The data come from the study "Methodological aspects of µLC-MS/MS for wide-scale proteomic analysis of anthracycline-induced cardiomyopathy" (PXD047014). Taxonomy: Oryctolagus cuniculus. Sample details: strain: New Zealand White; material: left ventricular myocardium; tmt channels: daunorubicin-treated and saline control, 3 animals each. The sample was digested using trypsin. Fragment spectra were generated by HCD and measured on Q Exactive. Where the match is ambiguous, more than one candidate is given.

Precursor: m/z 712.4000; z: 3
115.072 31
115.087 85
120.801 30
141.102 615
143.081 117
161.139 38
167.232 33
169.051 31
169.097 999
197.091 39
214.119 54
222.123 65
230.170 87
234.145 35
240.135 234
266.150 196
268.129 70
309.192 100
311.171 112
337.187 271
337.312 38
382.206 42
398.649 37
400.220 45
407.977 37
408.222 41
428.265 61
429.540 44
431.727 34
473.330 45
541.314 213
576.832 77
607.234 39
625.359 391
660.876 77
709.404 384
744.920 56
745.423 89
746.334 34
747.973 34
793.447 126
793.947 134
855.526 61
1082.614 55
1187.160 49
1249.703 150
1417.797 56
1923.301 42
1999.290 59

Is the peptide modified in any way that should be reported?
Yes (a TMT 6/10/11-plex tag on K20).

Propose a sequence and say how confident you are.
AAAPAPAPAPAPAPEPERPK[+229.1629] 0.99

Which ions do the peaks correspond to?
y9(2+): 625.359
y11(2+): 709.404
internal APAP: 337.187
internal AAP: 240.135
y7(2+): 541.314
internal PAP: 266.150
y9: 1249.703
y13(2+) iso1: 793.947
y13(2+): 793.447
b2: 143.081
b4: 311.171
y12(2+) iso1: 745.423
cleaved tag: 230.170
a2: 115.087
y8(2+): 576.832
y10(2+): 660.876
y5(2+): 428.265
y5: 855.526
y11: 1417.797
y12(2+): 744.920
b3: 214.119
y2: 473.330
b5: 382.206